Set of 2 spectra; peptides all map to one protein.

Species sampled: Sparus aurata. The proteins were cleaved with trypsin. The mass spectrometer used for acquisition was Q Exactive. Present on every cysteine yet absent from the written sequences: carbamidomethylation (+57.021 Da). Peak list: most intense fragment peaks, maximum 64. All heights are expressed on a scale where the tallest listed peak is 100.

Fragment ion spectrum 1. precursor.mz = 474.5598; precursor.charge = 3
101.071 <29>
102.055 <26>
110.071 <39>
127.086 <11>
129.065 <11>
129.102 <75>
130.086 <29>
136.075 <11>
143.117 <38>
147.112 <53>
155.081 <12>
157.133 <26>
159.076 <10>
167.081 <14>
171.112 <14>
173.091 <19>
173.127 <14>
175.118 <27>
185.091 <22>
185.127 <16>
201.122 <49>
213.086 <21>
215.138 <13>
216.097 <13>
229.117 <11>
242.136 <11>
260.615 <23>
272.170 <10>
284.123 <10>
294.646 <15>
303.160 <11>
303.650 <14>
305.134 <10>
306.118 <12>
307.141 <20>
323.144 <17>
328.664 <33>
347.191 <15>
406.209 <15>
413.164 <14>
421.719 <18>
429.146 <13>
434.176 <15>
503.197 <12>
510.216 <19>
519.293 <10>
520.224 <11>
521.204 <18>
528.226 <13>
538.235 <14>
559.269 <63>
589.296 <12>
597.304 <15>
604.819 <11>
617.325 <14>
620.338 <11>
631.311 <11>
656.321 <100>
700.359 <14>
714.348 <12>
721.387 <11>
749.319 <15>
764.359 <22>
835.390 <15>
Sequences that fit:
1. QGHQSIDPPDAEK (confident)
Peak annotations:
y(1) +K 147.112
y(3) +AE 347.191
y(5) +PD 559.269
y(6) +P 656.321
y(6)^2+ 328.664
b(3) +QGH 323.144
b(5) +QS 538.235
y(1)-H2O 129.102
y(1)-NH3 130.086
b(3)-H2O 305.134
b(3)-NH3 306.118
b(4)-NH3 434.176
b(5)-H2O 520.224
b(5)-NH3 521.204
b(5)-H2O^2+ 260.615
b(7)-NH3 749.319
a(1) 101.071
int. PDA 284.123
int. PDAE 413.164
int. PPDAE 510.216
imm. E 102.055
imm. H 110.071

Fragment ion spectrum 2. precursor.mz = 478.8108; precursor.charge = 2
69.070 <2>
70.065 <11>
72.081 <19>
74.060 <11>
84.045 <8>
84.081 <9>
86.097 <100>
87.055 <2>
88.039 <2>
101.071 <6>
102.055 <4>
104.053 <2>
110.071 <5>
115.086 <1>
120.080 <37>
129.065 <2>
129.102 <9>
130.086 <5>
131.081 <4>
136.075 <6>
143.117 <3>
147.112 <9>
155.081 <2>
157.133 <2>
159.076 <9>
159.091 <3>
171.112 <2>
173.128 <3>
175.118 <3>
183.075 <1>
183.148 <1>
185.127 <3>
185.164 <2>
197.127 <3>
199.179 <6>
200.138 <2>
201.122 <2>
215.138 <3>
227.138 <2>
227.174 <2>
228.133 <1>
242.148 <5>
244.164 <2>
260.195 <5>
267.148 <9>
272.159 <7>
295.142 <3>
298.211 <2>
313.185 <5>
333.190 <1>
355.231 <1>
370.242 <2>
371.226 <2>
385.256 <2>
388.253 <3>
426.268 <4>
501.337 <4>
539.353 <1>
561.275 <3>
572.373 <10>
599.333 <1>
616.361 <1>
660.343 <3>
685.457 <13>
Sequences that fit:
1. TGILALQIK (confident)
Peak annotations:
y(1) +K 147.112
y(2) +I 260.195
y(3) +Q 388.253
y(4) +L 501.337
y(5) +A 572.373
y(6) +L 685.457
b(2) +TG 159.076
b(3) +I 272.159
y(1)-H2O 129.102
y(1)-NH3 130.086
y(3)-H2O 370.242
y(3)-NH3 371.226
a(1) 74.060
a(2) 131.081
a(3) 244.164
int. GI-CO 143.117
int. LA-CO 157.133
int. GI 171.112
int. LA 185.127
int. IL-CO 199.179
int. IL 227.174
int. LQ 242.148
int. ILA 298.211
int. ALQ 313.185
int. LQI 355.231
int. LALQ 426.268
imm. Q-NH3 84.045
imm. K-NH3 84.081
imm. L/I 86.097
imm. Q 101.071

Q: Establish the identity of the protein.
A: Trafficking protein particle complex subunit 11 (TRAPPC11, A0A671V6Y8).

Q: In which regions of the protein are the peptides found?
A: QGHQSIDPPDAEK (397-409), TGILALQIK (412-420).

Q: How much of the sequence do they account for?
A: The peptides include 22 of the 1122 residues of the protein (2%).